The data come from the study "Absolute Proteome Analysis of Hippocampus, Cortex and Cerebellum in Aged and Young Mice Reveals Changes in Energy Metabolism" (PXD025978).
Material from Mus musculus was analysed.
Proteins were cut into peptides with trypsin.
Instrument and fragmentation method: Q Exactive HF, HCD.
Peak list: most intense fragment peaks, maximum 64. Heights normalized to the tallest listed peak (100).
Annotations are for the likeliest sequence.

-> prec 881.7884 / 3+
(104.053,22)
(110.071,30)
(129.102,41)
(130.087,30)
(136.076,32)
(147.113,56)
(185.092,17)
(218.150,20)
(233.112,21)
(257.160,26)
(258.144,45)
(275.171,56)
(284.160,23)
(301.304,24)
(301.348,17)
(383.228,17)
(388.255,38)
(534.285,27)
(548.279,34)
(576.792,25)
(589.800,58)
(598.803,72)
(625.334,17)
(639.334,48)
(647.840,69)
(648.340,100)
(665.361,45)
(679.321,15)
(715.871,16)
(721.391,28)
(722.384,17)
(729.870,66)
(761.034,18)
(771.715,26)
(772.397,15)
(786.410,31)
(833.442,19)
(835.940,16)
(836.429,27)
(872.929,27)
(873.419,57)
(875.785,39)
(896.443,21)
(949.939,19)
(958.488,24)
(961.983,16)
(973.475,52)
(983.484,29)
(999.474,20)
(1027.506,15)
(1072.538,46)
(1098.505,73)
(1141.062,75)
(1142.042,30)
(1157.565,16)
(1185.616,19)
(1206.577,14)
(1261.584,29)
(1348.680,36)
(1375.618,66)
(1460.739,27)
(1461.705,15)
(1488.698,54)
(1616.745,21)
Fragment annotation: 147.113 is y1, 218.150 is y2, 388.255 is y4, 721.391 is y7, 836.429 is y8, 973.475 is y9, 1072.538 is y10, 1185.616 is y11, 1348.680 is y12, 258.144 is b3, 958.488 is b10, 548.279 is b11++, 598.803 is b12++, 648.340 is b13++, 729.870 is b14++, 786.410 is b15++, 835.940 is b16++, 961.983 is b18++, 129.102 is y1-H2O, 130.087 is y1-NH3, 715.871 is y13-NH3++, 1027.506 is y19-H2O++, 589.800 is b12-H2O++, 639.334 is b13-H2O++, 875.785 is precursor-H2O+++, 110.071 is imm H, 136.076 is imm Y
Match: SAVRTGISEGHTVYIVHDGFEGLAK, 99%
Mods: none
Molecular formula: C117H183N33O37
Monoisotopic mass: 2642.3453 Da
Mass error: -0.7 ppm
Bonds covered: 13 of 24
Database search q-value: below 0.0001
From protein: ATP-dependent 6-phosphofructokinase, liver type (Pfkl, P12382)
Organism: Mus musculus
Neutral mass: 2642.343 Da